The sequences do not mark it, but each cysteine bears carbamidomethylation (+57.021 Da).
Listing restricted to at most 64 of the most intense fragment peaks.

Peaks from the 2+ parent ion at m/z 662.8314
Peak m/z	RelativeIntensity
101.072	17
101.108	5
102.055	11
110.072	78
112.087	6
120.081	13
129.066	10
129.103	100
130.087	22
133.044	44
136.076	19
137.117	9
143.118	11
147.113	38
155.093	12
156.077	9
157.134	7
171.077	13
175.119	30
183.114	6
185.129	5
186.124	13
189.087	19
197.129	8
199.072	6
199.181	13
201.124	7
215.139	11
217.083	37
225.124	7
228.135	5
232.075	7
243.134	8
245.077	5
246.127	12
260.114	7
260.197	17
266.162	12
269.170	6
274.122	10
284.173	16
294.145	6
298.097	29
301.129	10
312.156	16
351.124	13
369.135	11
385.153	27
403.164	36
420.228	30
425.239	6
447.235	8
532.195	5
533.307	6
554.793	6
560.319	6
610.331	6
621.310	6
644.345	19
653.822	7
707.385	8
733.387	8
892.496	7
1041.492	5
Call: TDTDGKFLYHK 99%
Modifications: none | Elemental formula: C60H89N15O19 | Calculated monoisotopic mass: 1323.6459 Da | Precursor error: +1.8 ppm | From protein: Protein AMBP (AMBP, P02760) | Precursor neutral mass: 1323.648 Da | Order taken from the database: T1-D2, T3-D4, G5-K6
Assigned peaks: 101.108 -> imm. K, 110.072 -> imm. H, 120.081 -> imm. F, 129.103 -> y1-18, 130.087 -> y1-17, 136.076 -> imm. Y, 147.113 -> y1, 189.087 -> a2, 199.072 -> b2-18, 217.083 -> b2, 266.162 -> y2-18, 284.173 -> y2, 301.129 -> b6-17^2+, 447.235 -> y3, 554.793 -> y9^2+, 560.319 -> y4, 653.822 -> parent-18^2+, 707.385 -> y5, 892.496 -> y7, 1041.492 -> b9

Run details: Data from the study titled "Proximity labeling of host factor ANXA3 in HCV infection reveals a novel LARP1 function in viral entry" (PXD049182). Conditions of this sample: organism: Homo sapiens; hepatitis C virus; strain: Huh7.5; material: cell lysate streptavidin pull-down; extract: biotinylated proteins, streptavidin enrichment, in-gel trypsin digest. Proteins were cut into peptides with trypsin. The peptide ions were fragmented by HCD; the mass spectrometer was Q Exactive.